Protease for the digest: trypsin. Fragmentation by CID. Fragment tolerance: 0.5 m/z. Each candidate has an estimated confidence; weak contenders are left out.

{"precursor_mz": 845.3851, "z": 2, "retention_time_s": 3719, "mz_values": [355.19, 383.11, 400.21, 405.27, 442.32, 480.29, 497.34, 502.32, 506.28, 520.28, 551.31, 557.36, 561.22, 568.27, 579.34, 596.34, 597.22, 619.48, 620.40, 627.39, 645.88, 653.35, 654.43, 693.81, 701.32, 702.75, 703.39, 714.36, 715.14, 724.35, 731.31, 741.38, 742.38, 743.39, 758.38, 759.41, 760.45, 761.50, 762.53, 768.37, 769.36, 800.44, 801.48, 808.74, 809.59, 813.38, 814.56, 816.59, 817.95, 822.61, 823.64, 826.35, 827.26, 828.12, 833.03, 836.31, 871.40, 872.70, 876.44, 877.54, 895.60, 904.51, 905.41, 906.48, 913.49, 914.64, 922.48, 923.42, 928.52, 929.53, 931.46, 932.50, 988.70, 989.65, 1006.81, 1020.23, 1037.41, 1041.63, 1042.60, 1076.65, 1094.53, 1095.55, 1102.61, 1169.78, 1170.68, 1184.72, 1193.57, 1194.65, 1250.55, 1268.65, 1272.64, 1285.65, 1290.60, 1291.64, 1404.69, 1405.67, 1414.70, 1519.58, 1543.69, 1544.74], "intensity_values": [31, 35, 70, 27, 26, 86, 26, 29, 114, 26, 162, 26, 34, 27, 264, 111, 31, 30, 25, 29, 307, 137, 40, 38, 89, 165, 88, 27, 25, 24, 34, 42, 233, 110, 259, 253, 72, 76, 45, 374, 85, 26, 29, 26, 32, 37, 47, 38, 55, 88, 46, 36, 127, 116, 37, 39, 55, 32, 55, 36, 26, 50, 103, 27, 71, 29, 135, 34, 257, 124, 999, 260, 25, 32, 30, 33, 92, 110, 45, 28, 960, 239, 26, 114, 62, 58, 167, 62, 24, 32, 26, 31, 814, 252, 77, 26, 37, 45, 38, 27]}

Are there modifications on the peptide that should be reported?
The answer is no.

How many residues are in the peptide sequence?
Length: 14 residues.

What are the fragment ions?
b4-17 383.11, b4 400.21, y3 405.27, b5-17 480.29, b5 497.34, y4 506.28, a6 568.27, b6-17 579.34, b6 596.34, b6+i 597.22, y10^2 645.88, y5 653.35, y5+i 654.43, y11^2 702.75, b7-18 741.38, b7-17 742.38, b7-17+i 743.39, b7 759.41, y6 768.37, y6+i 769.36, b8-18 904.51, b8-17 905.41, b8-17+i 906.48, y7-18 913.49, y7-18+i 914.64, b8 922.48, b8+i 923.42, y7 931.46, y7+i 932.50, b9 1037.41, y8 1094.53, y8+i 1095.55, y9 1193.57, y9+i 1194.65, b11-17 1268.65, y10-18 1272.64, b11 1285.65, y10 1290.60, y10+i 1291.64, y11 1404.69, y11+i 1405.67, b12 1414.70, b13 1543.69, b13+i 1544.74

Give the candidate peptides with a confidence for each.
GLDNPVYYDFTEEK (99%)

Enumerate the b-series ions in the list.
b4, b5, b6, b7, b8, b9, b11, b12 and b13.

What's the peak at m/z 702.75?
The peak at m/z 702.75 is assigned to y11^2, which represents the last 11 residues (NPVYYDFTEEK), charge 2+.

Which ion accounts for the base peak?
The peak at m/z 931.46 comes from y7, that is, the last 7 residues (YDFTEEK), charge 1+.

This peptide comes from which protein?
Uncharacterized protein (SAMN02745229_04003, A0A1M6G0C2, Butyrivibrio fibrisolvens), residues 184 to 197.